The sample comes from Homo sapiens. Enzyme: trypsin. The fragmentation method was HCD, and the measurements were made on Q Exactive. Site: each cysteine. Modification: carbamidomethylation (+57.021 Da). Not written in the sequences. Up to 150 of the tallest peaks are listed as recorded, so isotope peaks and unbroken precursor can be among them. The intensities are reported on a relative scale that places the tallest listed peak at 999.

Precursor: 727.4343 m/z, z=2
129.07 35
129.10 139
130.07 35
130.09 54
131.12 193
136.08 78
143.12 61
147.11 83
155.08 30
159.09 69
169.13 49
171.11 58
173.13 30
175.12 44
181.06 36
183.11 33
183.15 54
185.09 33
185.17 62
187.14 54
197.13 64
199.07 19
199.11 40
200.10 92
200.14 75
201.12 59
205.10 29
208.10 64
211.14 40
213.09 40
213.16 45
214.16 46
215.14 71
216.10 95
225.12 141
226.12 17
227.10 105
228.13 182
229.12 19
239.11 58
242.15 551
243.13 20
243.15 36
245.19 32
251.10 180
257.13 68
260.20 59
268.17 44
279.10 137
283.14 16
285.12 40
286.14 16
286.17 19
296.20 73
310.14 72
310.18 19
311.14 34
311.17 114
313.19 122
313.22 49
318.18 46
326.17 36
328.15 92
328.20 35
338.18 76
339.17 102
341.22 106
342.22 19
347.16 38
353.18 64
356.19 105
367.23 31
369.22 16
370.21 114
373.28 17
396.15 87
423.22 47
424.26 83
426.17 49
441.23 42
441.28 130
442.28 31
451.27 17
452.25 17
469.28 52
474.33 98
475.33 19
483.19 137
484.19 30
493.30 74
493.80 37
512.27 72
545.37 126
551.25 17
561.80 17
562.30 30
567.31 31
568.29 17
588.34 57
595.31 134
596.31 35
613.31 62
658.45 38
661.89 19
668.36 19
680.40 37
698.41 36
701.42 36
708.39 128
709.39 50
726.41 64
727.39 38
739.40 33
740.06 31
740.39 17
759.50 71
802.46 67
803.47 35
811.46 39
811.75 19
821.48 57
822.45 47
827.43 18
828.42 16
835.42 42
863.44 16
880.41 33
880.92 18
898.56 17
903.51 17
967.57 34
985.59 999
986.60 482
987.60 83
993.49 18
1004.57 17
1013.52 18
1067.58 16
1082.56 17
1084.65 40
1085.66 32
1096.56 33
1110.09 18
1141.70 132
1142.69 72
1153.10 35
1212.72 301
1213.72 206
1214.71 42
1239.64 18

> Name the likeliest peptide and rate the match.
1) LQAGVPETIATLLK (0.99)

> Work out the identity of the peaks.
y1 +K 147.11
y2 +L 260.20
y3 +L 373.28
y4 +T 474.33
y5 +A 545.37
y6 +I 658.45
y7 +T 759.50
y9 +PE 985.59
y9++ 493.30
y10 +V 1084.65
y12 +AG 1212.72
b2 +LQ 242.15
b3 +A 313.19
b4 +G 370.21
b5 +V 469.28
y1-H2O 129.10
y1-NH3 130.09
y13-H2O++ 661.89
b2-NH3 225.12
b4-NH3 353.18
b5-H2O 451.27
b5-NH3 452.25
a2 214.16
a4 342.22
a5 441.28
int. AGV 228.13
int. QAG 257.13
int. TIA-H2O 268.17
int. TIA 286.17
int. PET-H2O 310.14
int. VPE 326.17
int. PET 328.15
int. QAGV 356.19
int. PETI 441.23
int. PETIA 512.27
b2-NH3 M+1 226.12
b2 M+1 243.15
a5 M+1 442.28
y4 M+1 475.33
y9++ M+1 493.80
y9 M+1 986.60
y9 M+2 987.60
y10 M+1 1085.66
y12 M+1 1213.72

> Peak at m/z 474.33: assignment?
For m/z 474.33, the assignment is y4: the last 4 residues (TLLK), charge 1+.